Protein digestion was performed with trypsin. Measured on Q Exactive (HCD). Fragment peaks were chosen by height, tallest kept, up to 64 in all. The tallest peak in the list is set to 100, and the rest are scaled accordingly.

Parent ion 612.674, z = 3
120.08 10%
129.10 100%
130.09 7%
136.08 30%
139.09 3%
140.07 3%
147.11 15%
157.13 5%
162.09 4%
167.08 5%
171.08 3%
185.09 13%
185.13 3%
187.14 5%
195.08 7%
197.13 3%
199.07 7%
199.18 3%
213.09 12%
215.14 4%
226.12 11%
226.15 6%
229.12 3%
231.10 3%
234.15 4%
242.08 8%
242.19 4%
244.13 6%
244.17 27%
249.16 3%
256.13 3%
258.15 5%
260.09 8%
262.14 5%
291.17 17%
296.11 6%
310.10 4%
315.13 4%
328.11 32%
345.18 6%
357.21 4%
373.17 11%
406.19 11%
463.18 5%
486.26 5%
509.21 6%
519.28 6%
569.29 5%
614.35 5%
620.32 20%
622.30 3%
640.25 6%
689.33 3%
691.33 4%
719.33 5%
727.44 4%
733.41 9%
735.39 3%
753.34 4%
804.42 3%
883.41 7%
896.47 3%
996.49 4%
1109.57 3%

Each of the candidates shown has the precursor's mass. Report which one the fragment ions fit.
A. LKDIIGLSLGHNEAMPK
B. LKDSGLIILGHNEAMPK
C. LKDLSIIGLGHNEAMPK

Candidate B.

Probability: 0.99
Matched peaks:
m/z 129.10: y1-H2O
m/z 130.09: y1-NH3
m/z 147.11: y1
m/z 226.15: y2-H2O
m/z 242.19: b2
m/z 244.17: y2
m/z 357.21: b3
m/z 614.35: b6
m/z 689.33: y6
m/z 727.44: b7
m/z 883.41: y8
m/z 996.49: y9
m/z 1109.57: y10